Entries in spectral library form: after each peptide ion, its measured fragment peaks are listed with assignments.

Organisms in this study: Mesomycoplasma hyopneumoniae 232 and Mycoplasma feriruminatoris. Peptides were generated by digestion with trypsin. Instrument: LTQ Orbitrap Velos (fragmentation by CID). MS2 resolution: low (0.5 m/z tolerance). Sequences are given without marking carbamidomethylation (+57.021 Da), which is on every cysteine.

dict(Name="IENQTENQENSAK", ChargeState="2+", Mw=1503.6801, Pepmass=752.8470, masses=np.array([243.08,305.20,357.17,419.15,420.05,468.15,485.18,530.22,548.24,549.34,565.88,568.24,569.27,586.30,597.36,605.52,606.40,614.42,622.96,623.71,631.82,670.33,676.27,677.35,678.55,679.35,680.33,681.33,687.54,692.77,696.40,697.30,698.39,712.58,713.66,715.28,716.37,717.52,718.47,726.42,773.27,790.35,791.35,812.39,829.41,901.38,902.38,919.40,920.40,940.41,941.38,957.52,1002.54,1003.46,1020.41,1021.44,1130.62,1131.49,1148.47,1149.46,1262.61,1263.53,1402.59,1403.68]), heights=np.array([192,145,64,192,59,60,132,72,362,79,93,89,64,84,63,136,98,538,668,107,646,78,240,61,131,79,83,76,58,88,78,110,101,67,61,146,90,169,197,106,98,888,209,81,70,83,107,720,265,82,77,58,87,139,999,392,98,81,179,92,226,189,89,62]), ion=["b2","y3","b3","y4","y4 iso1","b4-NH3","b4","y5-H2O","y5","y5 iso1","y10-H2O^2","b5-H2O","","b5","","","","","y11-H2O^2","","y11^2","","y6","y6 iso1","","","","","","","y12^2","b6-H2O","","","","b6","","","","","y7-NH3","y7","y7 iso1","b7-NH3","b7","y8-H2O","y8-NH3","y8","y8 iso1","b8-NH3","","b8","","y9-NH3","y9","y9 iso1","","","y10","y10 iso1","y11","y11 iso1","",""])
Est. probability: 0.99

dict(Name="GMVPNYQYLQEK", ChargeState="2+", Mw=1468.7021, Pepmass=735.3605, masses=np.array([288.14,404.29,517.35,583.28,584.05,591.98,592.83,641.57,680.42,681.46,690.00,695.98,702.01,703.13,808.42,809.49,932.64,950.80,971.52,972.63,999.81,1085.66,1182.62,1183.64]), heights=np.array([13,10,12,33,12,999,26,164,41,12,21,62,93,11,35,11,10,15,41,19,11,11,146,101]), ion=["b3","y3","y4","","","y9^2","","y10^2","y5","y5 iso1","","","","","y6","y6 iso1","","","y7","y7 iso1","","","y9","y9 iso1"])
Est. probability: 0.99

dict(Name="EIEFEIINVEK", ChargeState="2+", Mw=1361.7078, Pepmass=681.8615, masses=np.array([197.09,215.06,225.16,243.16,276.15,277.07,354.11,372.12,375.16,388.14,390.20,406.10,432.76,468.27,472.17,473.28,489.24,490.28,496.38,501.20,502.23,519.26,554.38,555.77,581.33,585.42,602.35,603.32,614.38,630.27,631.30,637.70,648.30,694.50,701.47,715.42,716.43,743.37,744.31,761.40,762.43,771.35,775.92,827.46,844.50,845.45,856.47,857.43,864.39,874.43,875.43,892.99,935.42,937.29,991.53,992.56,1069.55,1070.58,1087.69,1110.65,1120.55,1121.58,1216.70,1217.59]), heights=np.array([42,51,53,34,80,153,146,42,72,68,31,69,37,67,38,64,730,119,70,218,37,31,32,135,42,36,999,165,44,323,67,60,95,30,40,750,193,336,71,157,40,35,54,31,603,167,123,72,31,113,49,32,140,33,384,104,72,33,46,94,269,137,45,35]), ion=["","a2","b2-H2O","b2","y2","","b3-H2O","b3","y3","","","","","","y4-NH3","","y4","y4 iso1","y8^2","b4-H2O","","b4","","","","y5-NH3","y5","y5 iso1","","b5-H2O","b5-H2O iso1","","b5","","","y6","y6 iso1","b6-H2O","b6-H2O iso1","b6","b6 iso1","","","y7-NH3","y7","y7 iso1","b7-H2O","b7-H2O iso1","","b7","b7 iso1","","","","y8","y8 iso1","b9-H2O","","b9","","y9","y9 iso1","",""])
Est. probability: 0.99